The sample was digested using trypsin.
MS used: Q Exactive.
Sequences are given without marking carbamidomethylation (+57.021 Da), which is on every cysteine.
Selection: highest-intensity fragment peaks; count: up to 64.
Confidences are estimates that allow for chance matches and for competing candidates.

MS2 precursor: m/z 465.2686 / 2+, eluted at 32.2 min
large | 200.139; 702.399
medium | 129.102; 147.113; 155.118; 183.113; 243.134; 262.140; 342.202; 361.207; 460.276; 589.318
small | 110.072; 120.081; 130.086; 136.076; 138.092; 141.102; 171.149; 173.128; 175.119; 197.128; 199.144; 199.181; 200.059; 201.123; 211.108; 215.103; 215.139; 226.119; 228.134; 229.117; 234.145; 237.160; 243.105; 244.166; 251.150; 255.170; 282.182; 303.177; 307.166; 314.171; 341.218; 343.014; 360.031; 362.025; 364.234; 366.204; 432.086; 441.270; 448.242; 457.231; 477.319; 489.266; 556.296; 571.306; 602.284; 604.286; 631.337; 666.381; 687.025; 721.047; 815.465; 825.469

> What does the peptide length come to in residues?
A total of 8 residues.

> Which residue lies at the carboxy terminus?
K, that is, lysine.

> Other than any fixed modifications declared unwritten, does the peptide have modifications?
Negative.

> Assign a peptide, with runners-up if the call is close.
1. NILEVVDK, probability 99%

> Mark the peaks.
147.113 -> y1; 262.140 -> y2; 361.207 -> y3; 460.276 -> y4; 589.318 -> y5; 702.399 -> y6; 228.134 -> b2; 341.218 -> b3; 129.102 -> y1-H2O; 130.086 -> y1-NH3; 571.306 -> y5-H2O; 211.108 -> b2-NH3; 200.139 -> a2; 171.149 -> internal VV-CO; 199.144 -> internal VV; 201.123 -> internal EV-CO; 215.103 -> internal VD; 215.139 -> internal LE-CO; 229.117 -> internal EV; 243.134 -> internal LE; 314.171 -> internal VVD; 342.202 -> internal LEV; 441.270 -> internal LEVV

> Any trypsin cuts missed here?
No missed sites.

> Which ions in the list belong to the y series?
y1, y2, y3, y4, y5 and y6.

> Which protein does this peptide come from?
Apolipophorins (LOC408961, A0A7M7SQ18), residues 1506 to 1513.